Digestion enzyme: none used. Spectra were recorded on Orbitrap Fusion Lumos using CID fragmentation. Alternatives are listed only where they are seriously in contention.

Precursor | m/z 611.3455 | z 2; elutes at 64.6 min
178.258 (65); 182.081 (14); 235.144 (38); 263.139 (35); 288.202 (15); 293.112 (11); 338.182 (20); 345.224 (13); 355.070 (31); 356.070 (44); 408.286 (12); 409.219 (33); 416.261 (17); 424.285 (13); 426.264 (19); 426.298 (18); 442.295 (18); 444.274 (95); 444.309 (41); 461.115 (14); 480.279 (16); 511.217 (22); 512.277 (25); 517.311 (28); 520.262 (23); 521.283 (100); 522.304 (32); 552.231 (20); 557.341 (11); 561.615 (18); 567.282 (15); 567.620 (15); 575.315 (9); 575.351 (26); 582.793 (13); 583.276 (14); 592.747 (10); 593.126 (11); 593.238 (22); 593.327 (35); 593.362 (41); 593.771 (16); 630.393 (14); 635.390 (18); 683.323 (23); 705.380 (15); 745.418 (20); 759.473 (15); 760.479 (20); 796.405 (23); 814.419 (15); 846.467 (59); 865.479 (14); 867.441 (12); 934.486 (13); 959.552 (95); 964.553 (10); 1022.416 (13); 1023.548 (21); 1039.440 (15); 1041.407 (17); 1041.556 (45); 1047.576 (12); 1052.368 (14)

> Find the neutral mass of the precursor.
The neutral mass is 1220.676 Da, from (m/z − 1.00728) × 2.

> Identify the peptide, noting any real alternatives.
- YVITDLTQLR	99%

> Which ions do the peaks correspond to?
235.144 (a2), 263.139 (b2), 288.202 (y2), 416.261 (y3), 480.279 (y8^2), 517.311 (y4), 630.393 (y5), 705.380 (b6), 745.418 (y6), 846.467 (y7), 934.486 (b8), 959.552 (y8), 1047.576 (b9)
Likely co-fragmented peptide: EEVTELLARY, charge 2, m/z 611.82; its peaks: 182.081 (y1), 338.182 (y2), 409.219 (y3), 522.304 (y4), 635.390 (y5), 814.419 (b7), 865.479 (y7), 1041.556 (b9)